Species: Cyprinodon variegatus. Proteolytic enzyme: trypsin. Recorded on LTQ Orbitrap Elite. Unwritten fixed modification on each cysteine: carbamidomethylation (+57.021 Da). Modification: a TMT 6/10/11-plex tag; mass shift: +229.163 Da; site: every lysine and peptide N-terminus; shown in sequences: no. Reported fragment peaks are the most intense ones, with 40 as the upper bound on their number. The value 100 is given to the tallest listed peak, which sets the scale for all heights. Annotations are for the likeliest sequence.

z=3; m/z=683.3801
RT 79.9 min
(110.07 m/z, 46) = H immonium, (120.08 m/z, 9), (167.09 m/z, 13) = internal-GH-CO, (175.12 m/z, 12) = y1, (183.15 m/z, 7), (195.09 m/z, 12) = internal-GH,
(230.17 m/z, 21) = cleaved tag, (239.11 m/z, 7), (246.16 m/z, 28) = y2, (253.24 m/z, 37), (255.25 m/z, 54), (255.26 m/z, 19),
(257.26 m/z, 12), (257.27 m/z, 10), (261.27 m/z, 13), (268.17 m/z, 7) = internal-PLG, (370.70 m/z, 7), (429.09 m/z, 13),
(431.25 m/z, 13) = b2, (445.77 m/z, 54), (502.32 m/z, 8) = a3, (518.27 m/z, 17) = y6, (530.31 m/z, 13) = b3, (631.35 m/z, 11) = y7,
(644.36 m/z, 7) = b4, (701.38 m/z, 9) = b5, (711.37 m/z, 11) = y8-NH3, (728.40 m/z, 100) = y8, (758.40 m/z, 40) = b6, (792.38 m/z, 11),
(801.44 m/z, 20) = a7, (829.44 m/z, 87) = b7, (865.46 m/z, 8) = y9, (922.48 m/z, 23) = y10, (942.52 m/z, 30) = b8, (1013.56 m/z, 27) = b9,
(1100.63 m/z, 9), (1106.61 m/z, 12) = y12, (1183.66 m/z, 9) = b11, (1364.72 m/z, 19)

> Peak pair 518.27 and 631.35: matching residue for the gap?
The observed gap, 113.08, agrees with the residue mass of leucine or isoleucine (L/I), 113.08.

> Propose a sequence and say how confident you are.
SNVNGGAIAIGHPLGASGAR (secure)

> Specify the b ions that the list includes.
b2, b3, b4, b5, b6, b7, b8, b9 and b11.